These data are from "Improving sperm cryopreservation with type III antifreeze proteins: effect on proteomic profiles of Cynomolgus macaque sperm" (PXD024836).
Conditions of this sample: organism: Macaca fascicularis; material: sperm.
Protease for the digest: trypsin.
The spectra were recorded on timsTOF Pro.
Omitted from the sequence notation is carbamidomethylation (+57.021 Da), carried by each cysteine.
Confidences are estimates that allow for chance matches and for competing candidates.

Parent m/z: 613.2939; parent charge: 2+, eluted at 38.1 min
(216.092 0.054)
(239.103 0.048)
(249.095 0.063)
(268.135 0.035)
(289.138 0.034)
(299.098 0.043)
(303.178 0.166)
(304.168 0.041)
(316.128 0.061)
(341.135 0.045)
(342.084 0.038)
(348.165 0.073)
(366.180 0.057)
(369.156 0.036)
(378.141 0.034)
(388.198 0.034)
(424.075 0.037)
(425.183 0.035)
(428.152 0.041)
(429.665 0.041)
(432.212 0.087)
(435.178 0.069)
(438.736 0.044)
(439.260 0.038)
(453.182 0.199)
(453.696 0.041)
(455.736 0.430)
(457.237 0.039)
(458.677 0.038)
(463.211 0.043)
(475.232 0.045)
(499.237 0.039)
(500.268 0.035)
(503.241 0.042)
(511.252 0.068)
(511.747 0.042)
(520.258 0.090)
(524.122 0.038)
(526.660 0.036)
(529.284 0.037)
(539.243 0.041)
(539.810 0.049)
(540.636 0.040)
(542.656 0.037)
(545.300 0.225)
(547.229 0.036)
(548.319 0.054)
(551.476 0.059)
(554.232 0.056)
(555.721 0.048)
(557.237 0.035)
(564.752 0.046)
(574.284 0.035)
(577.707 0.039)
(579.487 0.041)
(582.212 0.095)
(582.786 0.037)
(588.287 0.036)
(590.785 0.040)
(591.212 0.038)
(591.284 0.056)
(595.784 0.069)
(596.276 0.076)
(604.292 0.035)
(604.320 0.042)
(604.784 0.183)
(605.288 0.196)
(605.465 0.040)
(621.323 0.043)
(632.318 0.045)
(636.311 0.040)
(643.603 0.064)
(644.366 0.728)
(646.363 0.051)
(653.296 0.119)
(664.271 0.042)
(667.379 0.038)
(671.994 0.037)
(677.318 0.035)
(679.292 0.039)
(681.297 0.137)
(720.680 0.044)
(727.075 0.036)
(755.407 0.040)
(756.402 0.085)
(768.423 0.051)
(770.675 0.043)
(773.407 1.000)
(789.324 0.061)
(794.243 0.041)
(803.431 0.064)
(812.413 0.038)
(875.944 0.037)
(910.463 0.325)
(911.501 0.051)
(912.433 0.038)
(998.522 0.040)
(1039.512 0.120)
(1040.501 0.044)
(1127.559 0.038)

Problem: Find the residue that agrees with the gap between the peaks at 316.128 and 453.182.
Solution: The separation is 137.054, consistent with histidine (H) at residue mass 137.059.

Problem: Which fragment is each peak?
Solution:
| m/z | ion |
|---|---|
| 303.178 | y2 |
| 432.212 | y3 |
| 545.300 | y4 |
| 644.366 | y5 |
| 773.407 | y6 |
| 910.463 | y7 |
| 455.736 | y7++ |
| 1039.512 | y8 |
| 520.258 | y8++ |
| 316.128 | b2 |
| 453.182 | b3 |
| 681.297 | b5 |
| 755.407 | y6-H2O |
| 511.252 | y8-H2O++ |
| 511.747 | y8-NH3++ |
| 435.178 | b3-H2O |
| 425.183 | a3 |
| 653.296 | a5 |
| 604.292 | parent-H2O++ |
| 604.784 | parent-NH3++ |
| 605.288 | parent-NH3++ 13C |

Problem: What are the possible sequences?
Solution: WEHEVLEQR
Certainty: 99%